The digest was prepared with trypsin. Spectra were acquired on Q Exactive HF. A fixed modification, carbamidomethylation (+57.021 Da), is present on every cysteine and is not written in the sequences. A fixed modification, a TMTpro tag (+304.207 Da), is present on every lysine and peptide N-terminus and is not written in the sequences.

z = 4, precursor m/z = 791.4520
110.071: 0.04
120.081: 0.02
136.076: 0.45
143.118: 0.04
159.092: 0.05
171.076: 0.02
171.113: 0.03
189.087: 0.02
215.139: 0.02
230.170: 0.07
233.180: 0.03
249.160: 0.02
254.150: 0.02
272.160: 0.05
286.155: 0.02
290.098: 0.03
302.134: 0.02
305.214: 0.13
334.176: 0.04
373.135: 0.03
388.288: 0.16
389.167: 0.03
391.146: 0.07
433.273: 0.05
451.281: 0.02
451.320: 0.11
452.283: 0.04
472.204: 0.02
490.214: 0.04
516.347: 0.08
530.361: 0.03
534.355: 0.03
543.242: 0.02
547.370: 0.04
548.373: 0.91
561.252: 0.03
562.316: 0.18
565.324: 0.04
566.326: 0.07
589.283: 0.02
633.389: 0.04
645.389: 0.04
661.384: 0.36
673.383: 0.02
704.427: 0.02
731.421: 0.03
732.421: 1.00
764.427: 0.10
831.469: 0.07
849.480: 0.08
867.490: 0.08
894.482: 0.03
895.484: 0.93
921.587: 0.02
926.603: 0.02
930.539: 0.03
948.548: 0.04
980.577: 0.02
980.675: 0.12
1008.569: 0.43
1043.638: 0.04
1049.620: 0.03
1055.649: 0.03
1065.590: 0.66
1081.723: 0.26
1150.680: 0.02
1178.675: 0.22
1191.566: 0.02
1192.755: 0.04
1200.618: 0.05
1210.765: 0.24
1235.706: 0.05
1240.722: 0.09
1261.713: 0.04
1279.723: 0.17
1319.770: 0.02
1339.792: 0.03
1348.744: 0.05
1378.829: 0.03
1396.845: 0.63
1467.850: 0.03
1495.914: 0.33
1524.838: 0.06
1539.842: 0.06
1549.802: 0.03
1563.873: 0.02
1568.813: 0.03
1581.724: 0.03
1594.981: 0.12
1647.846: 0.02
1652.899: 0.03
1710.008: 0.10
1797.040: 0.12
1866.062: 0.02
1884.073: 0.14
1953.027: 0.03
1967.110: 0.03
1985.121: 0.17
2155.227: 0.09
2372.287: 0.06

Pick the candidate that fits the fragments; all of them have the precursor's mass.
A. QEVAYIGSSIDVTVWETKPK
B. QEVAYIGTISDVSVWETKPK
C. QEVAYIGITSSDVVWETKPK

C, sequence QEVAYIGITSSDVVWETKPK. Count the b and y ions that match: 17 for A, 20 for B and 24 for C.

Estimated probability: 99%
Peak annotations:
imm Y	136.076
int. VA-CO	143.118
imm W	159.092
int. TS-H2O	171.076
int. VA	171.113
int. TS	189.087
int. IT	215.139
int. GIT-H2O	254.150
int. GIT	272.160
int. VW	286.155
int. SSD	290.098
int. SDV	302.134
cleaved tag	305.214
int. VAY	334.176
int. SSDV	389.167
int. TSSD	391.146
b1	433.273
y1	451.320
int. TK-H2O	516.347
y2-H2O	530.361
int. TK	534.355
y2	548.373
b2	562.316
a3	633.389
b3	661.384
a4	704.427
b4	732.421
int. WETK	849.480
a5	867.490
b5	895.484
a6	980.577
y3	980.675
b6	1008.569
b7	1065.590
y4	1081.723
a8	1150.680
b8	1178.675
y5-H2O	1192.755
y5	1210.765
b9-H2O	1261.713
b9	1279.723
b10-H2O	1348.744
y6-H2O	1378.829
y6	1396.845
y7	1495.914
b12	1568.813
y8	1594.981
y9	1710.008
y10	1797.040
y11-H2O	1866.062
y11	1884.073
b15	1953.027
y12-H2O	1967.110
y12	1985.121
y14	2155.227